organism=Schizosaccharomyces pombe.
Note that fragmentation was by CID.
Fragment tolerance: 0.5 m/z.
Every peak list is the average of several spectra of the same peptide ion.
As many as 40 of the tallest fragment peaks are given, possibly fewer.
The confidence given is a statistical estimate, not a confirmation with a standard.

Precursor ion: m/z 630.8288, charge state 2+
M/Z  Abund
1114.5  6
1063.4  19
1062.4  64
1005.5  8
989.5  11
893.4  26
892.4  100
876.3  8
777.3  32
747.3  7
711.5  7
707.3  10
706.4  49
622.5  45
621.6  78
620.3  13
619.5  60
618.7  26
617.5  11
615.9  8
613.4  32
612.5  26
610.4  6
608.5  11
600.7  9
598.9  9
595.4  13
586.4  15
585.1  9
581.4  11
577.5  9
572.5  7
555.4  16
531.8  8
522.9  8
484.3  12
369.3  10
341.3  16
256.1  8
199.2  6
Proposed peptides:
1) VVGIDASPDM(+15.99)IK - very high
Mods: oxidation on M10
Elemental formula: C54H93N13O19S
Cleavages seen: 8 of 11
From protein: Uncharacterized methyltransferase C70.08c (SPCC70.08c, O74529)
Taxon: Schizosaccharomyces pombe
Stretches of unproven order: P8-I11
Ion assignments:
892.4,y8
621.6,p-H2O^2
1062.4,y10
619.5,y5
706.4,y6
777.3,y7
893.4,y8 iso1
1063.4,y10 iso1
555.4,b6
341.3,a4
484.3,b5
581.4,y11^2
369.3,b4
707.3,y6 iso1
522.9,y10-H2O^2
256.1,b3
1005.5,y9
531.8,y10^2
711.5,a8
572.5,y11-H2O^2
1114.5,b11
199.2,b2